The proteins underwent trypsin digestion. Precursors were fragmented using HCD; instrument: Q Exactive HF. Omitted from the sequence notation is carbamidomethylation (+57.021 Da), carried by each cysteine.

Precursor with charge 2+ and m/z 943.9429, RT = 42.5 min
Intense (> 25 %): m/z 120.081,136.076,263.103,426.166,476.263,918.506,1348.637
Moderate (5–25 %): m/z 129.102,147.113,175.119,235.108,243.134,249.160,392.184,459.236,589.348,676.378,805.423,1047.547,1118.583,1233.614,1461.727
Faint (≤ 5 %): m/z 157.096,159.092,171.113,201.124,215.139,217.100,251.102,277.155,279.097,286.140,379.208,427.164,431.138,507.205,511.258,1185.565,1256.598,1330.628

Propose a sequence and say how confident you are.
FDYIDDAELESLPGFR [0.99]

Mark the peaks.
{"immonium Y": 136.076, "y4": 476.263, "y12": 1348.637, "b2": 263.103, "immonium F": 120.081, "y8": 918.506, "b3": 426.166, "y6": 676.378, "y10": 1118.583, "y9": 1047.547, "y7": 805.423, "y11": 1233.614, "y1": 175.119, "internal YI-28": 249.160, "y13": 1461.727, "y4-17": 459.236, "y5": 589.348, "a2": 235.108, "internal DYI": 392.184, "internal EL": 243.134, "internal EL-28": 215.139, "internal SL": 201.124, "internal DY-28": 251.102, "internal DY": 279.097, "internal YI": 277.155, "y12-18": 1330.628, "y3": 379.208, "internal DDAE": 431.138}

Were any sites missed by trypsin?
No missed cleavages.

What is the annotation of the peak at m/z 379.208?
m/z 379.208, ion y3, the last 3 residues (GFR), charge 1+.

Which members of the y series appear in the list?
y1, y3, y4, y5, y6, y7, y8, y9, y10, y11, y12 and y13.

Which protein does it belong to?
glycerophosphocholine cholinephosphodiesterase (ENPP6, A0A8V0XU85), residues 32 to 47.